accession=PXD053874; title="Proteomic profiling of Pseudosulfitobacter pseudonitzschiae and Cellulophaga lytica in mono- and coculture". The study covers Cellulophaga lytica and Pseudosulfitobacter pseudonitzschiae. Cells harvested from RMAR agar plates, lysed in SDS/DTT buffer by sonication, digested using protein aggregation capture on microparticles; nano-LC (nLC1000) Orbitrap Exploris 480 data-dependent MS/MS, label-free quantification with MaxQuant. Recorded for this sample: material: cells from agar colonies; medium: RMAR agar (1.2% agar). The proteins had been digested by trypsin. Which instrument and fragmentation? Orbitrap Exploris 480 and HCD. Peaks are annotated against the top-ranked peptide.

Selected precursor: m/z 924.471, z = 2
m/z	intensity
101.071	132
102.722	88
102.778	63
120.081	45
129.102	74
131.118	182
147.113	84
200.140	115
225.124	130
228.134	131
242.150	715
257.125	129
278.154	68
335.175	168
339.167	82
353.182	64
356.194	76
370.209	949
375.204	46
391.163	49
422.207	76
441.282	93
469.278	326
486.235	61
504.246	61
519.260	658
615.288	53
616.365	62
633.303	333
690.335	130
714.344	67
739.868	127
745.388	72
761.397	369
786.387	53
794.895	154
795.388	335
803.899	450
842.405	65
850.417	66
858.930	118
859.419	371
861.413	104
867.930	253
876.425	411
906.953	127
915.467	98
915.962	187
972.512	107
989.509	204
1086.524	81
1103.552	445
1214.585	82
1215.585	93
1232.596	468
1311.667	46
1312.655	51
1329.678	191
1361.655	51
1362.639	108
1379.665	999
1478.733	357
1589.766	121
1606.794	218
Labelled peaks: 101.071 = Imm-Q, 120.081 = Imm-F, 129.102 = y(1)-H2O, 147.113 = y(1), 200.140 = internal QV-CO, 225.124 = b(2)-NH3, 228.134 = internal QV, 242.150 = b(2), 257.125 = internal QQ, 278.154 = y(2), 335.175 = y(3), 353.182 = b(3)-NH3, 356.194 = internal QQV, 370.209 = b(3), 375.204 = internal QVF, 391.163 = internal FEN, 422.207 = y(4), 441.282 = a(4), 469.278 = b(4), 504.246 = internal QVFE, 519.260 = y(5), 615.288 = y(6)-H2O, 633.303 = y(6), 690.335 = y(12) 2+, 739.868 = y(13) 2+, 745.388 = b(6), 761.397 = y(7), 794.895 = y(14)-H2O 2+, 795.388 = y(14)-NH3 2+, 803.899 = y(14) 2+, 842.405 = b(7)-NH3, 858.930 = y(15)-H2O 2+, 867.930 = y(15) 2+, 876.425 = y(8), 915.467 = p-H2O 2+, 915.962 = p-NH3 2+, 972.512 = b(8), 989.509 = y(9), 1086.524 = y(10)-NH3, 1103.552 = y(10), 1214.585 = y(11)-H2O, 1215.585 = y(11)-H2O isotope, 1232.596 = y(11), 1311.667 = b(11)-H2O, 1312.655 = b(11)-NH3, 1329.678 = b(11), 1361.655 = y(12)-H2O, 1362.639 = y(12)-NH3, 1379.665 = y(12), 1478.733 = y(13), 1589.766 = y(14)-NH3, 1606.794 = y(14)
Proposed peptide: IQQVFENIDKNPSGMK
Reliability: 0.99
Matched intensity: 89%; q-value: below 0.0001; Source protein: L-threonine 3-dehydrogenase (Celly_0408, F0RIB7); Location: 316-331; Organism: Cellulophaga lytica; Precursor neutral mass: 1846.927 Da